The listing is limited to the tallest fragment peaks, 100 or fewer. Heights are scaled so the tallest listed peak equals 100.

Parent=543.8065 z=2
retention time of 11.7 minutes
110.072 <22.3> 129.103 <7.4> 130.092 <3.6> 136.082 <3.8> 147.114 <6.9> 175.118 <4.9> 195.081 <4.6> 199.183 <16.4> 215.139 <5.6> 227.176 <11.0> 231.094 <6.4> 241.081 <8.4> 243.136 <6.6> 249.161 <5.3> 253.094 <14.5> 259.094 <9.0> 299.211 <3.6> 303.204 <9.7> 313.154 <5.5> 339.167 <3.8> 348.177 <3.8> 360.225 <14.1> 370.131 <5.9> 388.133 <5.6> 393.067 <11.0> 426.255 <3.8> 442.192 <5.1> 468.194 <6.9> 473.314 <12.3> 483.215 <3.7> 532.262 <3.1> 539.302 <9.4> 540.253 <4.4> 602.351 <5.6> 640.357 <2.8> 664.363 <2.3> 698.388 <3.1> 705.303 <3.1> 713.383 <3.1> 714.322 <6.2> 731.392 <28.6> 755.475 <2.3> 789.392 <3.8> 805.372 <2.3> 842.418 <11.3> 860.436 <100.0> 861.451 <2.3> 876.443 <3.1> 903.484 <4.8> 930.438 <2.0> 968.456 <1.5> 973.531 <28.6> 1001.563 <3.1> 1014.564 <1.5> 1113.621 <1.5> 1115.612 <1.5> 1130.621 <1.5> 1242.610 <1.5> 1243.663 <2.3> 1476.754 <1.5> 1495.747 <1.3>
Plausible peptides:
#1 ILEEEIGGVK (prob. 99%)
Mods: none
Calculated mass: 1085.5968 Da
Error: +1.5 ppm
Explained intensity: 59%
Bonds covered: 8 of 9
Neutral mass: 1085.598 Da
Order taken from the database: G8-V9
Peak annotations:
- 860.436: y8
- 731.392: y7
- 973.531: y9
- 199.183: a2
- 360.225: y4
- 473.314: y5
- 842.418: y8-18
- 227.176: b2
- 303.204: y3
- 259.094: EE internal
- 241.081: EE-18 internal
- 129.103: y1-18
- 147.114: y1
- 243.136: LE internal
- 602.351: y6
- 215.139: LE-28 internal
- 713.383: y7-18

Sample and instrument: Sample conditions: organism: Hordeum vulgare; strain: Golden Promise; material: embryo; extract: phosphopeptide enrichment (HAMMOC, titania). Proteolysis was carried out with trypsin. The measurements were made on TripleTOF 5600.